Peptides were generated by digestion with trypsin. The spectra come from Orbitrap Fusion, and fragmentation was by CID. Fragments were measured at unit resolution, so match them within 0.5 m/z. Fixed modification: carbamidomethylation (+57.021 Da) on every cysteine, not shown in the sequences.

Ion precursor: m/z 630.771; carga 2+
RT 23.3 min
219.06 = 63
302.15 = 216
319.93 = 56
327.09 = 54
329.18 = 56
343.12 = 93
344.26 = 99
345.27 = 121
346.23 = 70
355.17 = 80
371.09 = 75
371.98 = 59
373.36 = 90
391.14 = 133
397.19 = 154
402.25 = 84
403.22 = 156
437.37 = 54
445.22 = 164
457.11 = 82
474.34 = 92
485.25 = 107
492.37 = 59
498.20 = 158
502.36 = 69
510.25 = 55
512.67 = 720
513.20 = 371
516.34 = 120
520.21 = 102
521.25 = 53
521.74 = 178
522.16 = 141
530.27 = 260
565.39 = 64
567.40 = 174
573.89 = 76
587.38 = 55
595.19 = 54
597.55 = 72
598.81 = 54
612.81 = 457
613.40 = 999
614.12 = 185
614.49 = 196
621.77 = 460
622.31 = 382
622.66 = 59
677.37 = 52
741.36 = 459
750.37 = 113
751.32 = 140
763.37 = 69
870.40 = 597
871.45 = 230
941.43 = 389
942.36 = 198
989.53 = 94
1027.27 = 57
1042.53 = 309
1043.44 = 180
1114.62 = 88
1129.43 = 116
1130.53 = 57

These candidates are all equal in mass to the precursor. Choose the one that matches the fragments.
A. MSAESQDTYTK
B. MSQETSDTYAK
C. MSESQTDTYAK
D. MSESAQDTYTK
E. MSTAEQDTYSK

Final answer: E, MSTAEQDTYSK.

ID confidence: firm
Peak identities:
y3+	397.19
y4+	498.20
y5+	613.40
y6+	741.36
y6++	371.09
y7+	870.40
y8+	941.43
y9+	1042.53
y9++	521.74
y10+	1129.43
y10++	565.39
b2+	219.06
b4+	391.14
b5+	520.21
b7+	763.37
b9+	1027.27
y5-H2O+	595.19
b3-H2O+	302.15
precursor-H2O++	621.77
y7+ M+1	871.45
y8+ M+1	942.36
y9+ M+1	1043.44
y10+ M+1	1130.53